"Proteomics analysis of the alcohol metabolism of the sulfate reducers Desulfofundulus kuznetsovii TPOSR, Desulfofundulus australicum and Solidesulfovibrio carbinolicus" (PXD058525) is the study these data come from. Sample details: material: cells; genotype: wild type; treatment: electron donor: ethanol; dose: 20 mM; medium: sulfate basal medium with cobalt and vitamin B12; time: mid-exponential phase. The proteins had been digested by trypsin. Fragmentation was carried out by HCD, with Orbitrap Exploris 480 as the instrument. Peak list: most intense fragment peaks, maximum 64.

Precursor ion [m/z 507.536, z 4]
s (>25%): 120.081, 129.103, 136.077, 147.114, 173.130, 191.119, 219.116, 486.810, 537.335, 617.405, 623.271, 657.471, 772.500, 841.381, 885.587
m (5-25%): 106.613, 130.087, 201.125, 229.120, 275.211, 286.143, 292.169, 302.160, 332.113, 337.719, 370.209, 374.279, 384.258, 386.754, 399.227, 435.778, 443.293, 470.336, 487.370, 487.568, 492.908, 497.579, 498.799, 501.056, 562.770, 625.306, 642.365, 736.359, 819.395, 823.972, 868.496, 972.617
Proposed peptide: AFYKDTDLTSLDGLIVKK
P(correct): 0.99
Chemical formula: C93H151N21O29
Measured neutral mass: 2026.115 Da
Ions assigned:
120.081: imm(F)
191.119: a2
772.500: y7
129.103: y1-H2O
841.381: b7
173.130: int SL-CO
537.335: y10++
486.810: y9++
657.471: y6
136.077: imm(Y)
885.587: y8
147.114: y1
219.116: b2
374.279: y3
201.125: int SL
275.211: y2
487.370: y4
470.336: y4-NH3
972.617: y9
443.293: y8++
386.754: y7++
130.087: y1-NH3
399.227: int LDGL
286.143: int LDG
625.306: b5
562.770: b10-H2O++
292.169: int YK
332.113: int DTD
229.120: int DL